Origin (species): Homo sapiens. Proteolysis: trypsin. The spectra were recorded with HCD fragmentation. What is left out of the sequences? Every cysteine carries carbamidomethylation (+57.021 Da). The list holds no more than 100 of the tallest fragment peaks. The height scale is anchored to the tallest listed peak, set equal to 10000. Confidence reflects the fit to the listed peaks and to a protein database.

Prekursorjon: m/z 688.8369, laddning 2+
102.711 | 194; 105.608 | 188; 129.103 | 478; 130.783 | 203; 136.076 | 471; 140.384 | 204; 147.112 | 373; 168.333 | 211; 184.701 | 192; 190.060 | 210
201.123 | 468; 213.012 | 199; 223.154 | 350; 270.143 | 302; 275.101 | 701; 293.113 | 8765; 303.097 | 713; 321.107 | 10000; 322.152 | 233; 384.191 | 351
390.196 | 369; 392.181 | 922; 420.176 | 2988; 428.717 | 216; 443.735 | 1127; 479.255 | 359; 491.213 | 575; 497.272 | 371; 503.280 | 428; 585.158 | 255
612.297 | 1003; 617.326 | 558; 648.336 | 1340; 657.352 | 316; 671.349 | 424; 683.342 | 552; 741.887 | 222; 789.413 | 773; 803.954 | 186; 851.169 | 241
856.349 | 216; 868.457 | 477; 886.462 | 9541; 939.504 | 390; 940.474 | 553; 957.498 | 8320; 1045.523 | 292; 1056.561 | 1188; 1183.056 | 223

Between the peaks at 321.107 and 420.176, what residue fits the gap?
Taking the difference yields 99.069, in agreement with valine (V), residue mass 99.068.

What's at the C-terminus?
K = lysine.

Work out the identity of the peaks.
{"y1": 147.112, "y3": 390.196, "y4": 503.280, "y5": 617.326, "y7": 789.413, "y8": 886.462, "y8++": 443.735, "y9": 957.498, "y9++": 479.255, "y10": 1056.561, "b2": 321.107, "b3": 420.176, "b4": 491.213, "y1-H2O": 129.103, "y8-H2O": 868.457, "y9-NH3": 940.474, "b2-H2O": 303.097, "a2": 293.113, "a3": 392.181, "int APT": 270.143, "int PTANL": 497.272, "int PTANLD": 612.297, "imm(Y)": 136.076}

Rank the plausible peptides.
[+42.0106]-DYVAPTANLDQK
Reliability: 0.99

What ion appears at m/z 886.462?
m/z 886.462: y8, the last 8 residues (PTANLDQK), charge 1+.

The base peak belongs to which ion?
Ion: b2. m/z: 321.107. Corresponds to the first 2 residues (DY), charge 1+.

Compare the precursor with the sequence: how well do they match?
The error is -2.0 ppm, given a calculated m/z of 688.8383.

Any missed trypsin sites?
No missed sites.